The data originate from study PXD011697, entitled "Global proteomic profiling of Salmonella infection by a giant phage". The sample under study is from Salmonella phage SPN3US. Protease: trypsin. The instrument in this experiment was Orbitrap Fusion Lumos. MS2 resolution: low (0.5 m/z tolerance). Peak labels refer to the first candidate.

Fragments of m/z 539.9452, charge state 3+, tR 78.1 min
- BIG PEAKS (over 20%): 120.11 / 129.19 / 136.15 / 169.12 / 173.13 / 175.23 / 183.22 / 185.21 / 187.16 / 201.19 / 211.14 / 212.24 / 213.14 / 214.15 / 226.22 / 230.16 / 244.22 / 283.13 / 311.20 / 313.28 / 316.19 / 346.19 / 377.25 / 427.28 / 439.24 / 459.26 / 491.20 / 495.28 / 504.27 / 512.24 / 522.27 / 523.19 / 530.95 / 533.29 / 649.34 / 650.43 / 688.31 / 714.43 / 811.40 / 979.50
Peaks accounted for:
120.11 imm. F
175.23 y_1
311.20 b_7-18^2
533.29 y_4
811.40 y_6
979.50 y_8
Best match: GGVISPQPAFMQMVR 90%
Modified residues: none
Formula: C71H116N20O19S2
Calculated monoisotopic mass: 1616.8167 Da
Explained intensity: 18%
Bonds covered: 4 of 14
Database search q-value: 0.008
Observed mass: 1616.814 Da